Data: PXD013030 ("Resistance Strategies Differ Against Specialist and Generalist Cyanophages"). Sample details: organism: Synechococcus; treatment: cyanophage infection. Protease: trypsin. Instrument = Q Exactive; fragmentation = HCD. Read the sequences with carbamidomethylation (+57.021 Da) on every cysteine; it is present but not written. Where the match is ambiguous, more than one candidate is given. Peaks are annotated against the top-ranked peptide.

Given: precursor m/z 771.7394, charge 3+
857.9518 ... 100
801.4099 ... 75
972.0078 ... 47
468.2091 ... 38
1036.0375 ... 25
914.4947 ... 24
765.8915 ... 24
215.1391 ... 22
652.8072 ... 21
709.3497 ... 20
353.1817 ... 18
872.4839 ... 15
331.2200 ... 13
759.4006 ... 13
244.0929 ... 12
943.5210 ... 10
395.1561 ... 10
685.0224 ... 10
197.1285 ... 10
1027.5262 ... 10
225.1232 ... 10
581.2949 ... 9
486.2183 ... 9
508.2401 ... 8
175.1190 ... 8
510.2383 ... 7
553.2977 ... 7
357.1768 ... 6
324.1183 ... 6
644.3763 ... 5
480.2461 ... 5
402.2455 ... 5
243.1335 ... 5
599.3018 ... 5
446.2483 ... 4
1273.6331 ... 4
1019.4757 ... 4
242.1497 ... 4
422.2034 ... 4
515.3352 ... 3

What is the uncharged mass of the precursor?
2312.196 Da. Working: subtract the proton mass 1.00728 from the m/z, then multiply by 3.

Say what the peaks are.
175.12 is y1 +R; 331.22 is y2 +R; 446.25 is y3 +D; 1019.48 is y8; 510.24 is y8^2; 652.81 is y11^2 +GLD; 709.35 is y12^2 +L; 765.89 is y13^2 +I; 801.41 is y14^2 +A; 857.95 is y15^2 +I; 914.49 is y16^2 +I; 972.01 is y17^2 +D; 1036.04 is y18^2 +Q; 243.13 is b2 +EL; 486.22 is b4 +QD; 599.30 is b5 +I; 1027.53 is y18-17^2; 225.12 is b2-18; 353.18 is b3-18; 468.21 is b4-18; 581.29 is b5-18; 215.14 is a2; 242.15 is LQ internal; 244.09 is QD internal; 357.18 is LQD internal

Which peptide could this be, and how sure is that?
ELQDIIAILGLDELSEDDRR
Conf.: 0.99

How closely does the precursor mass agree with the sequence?
Referenced to the computed m/z of 771.7359, the error is +4.5 ppm.

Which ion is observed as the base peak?
The peak at m/z 857.9518 is y15^2: the last 15 residues (IAILGLDELSEDDRR), charge 2+.

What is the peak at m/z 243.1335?
The peak at m/z 243.1335 is the ion b2, which here means the first 2 residues (EL), charge 1+.

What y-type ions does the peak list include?
y1, y2, y3, y8, y11, y12, y13, y14, y15, y16, y17 and y18.